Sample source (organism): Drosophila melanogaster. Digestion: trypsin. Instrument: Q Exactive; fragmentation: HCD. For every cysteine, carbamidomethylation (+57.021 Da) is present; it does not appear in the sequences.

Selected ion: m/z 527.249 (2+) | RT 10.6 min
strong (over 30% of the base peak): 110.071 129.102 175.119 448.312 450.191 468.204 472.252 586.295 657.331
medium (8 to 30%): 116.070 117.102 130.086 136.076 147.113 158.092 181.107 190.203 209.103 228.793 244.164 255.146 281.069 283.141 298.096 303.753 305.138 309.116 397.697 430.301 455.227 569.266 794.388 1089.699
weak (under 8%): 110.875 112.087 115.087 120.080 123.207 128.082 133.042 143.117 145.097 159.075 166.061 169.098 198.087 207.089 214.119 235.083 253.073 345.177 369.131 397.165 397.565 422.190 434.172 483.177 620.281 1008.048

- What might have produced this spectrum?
  VCHANPAER
Chance of being right: 99%

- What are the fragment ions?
  175.119  y1
472.252  y4
586.295  y5
657.331  y6
794.388  y7
397.697  y7^2+
397.165  b3
468.204  b4
158.092  y1-17
455.227  y4-17
569.266  y5-17
450.191  b4-18
169.098  internal PA
181.107  internal HA-28
209.103  internal HA
283.141  internal ANP
298.096  internal CH
369.131  internal CHA
483.177  internal CHAN
110.071  imm H
112.087  imm R-17
133.042  imm C(cam)

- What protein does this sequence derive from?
  Coatomer subunit beta (betaCOP, P45437), residues 232 to 240.

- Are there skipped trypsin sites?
  No site was missed.